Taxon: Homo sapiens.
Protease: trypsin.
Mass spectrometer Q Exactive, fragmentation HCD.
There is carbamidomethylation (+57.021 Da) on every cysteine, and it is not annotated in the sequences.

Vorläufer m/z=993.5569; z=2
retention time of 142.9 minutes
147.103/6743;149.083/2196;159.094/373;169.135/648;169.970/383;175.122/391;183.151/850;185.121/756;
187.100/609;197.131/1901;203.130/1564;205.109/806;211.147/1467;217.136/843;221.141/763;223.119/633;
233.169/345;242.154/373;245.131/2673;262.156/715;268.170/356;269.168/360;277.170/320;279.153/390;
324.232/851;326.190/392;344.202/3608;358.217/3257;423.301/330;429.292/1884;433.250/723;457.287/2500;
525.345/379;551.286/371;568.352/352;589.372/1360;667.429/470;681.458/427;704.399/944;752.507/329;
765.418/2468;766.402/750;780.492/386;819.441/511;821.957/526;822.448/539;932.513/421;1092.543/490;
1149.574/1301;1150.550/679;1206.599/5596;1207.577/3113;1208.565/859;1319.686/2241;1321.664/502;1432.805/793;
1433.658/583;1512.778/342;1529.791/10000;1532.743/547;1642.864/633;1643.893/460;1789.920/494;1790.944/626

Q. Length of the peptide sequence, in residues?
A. The peptide has 18 residues.

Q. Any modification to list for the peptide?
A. No, nothing to report.

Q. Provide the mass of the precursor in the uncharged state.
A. First m/z − 1.00728, then × 2: 1985.099 Da.

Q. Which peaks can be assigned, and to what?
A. 169.135: a2, 175.122: y1, 183.151: int. LP-CO, 197.131: b2, 211.147: int. LP, 245.131: y2-NH3, 262.156: y2, 324.232: int. LPL, 326.190: b3-H2O, 344.202: b3, 358.217: y3-NH3, 429.292: a4, 457.287: b4, 589.372: y5, 667.429: b6, 704.399: y6, 765.418: y14²⁺, 780.492: b7, 819.441: y7, 821.957: y15²⁺, 932.513: y8, 1092.543: y9, 1149.574: y10, 1206.599: y11, 1319.686: y12, 1512.778: y14-NH3, 1529.791: y14, 1642.864: y15

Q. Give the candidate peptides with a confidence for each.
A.
* VPFLPLLGGCIDDTILSR (99%)

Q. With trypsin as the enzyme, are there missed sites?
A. Count: 0.

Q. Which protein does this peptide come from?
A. Large ribosomal subunit protein uL10m (MRPL10, Q7Z7H8), residues 171 to 188.

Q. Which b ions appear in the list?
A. b2, b3, b4, b6 and b7.

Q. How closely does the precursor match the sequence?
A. m/z (calc) = 993.5401; error = +16.9 ppm.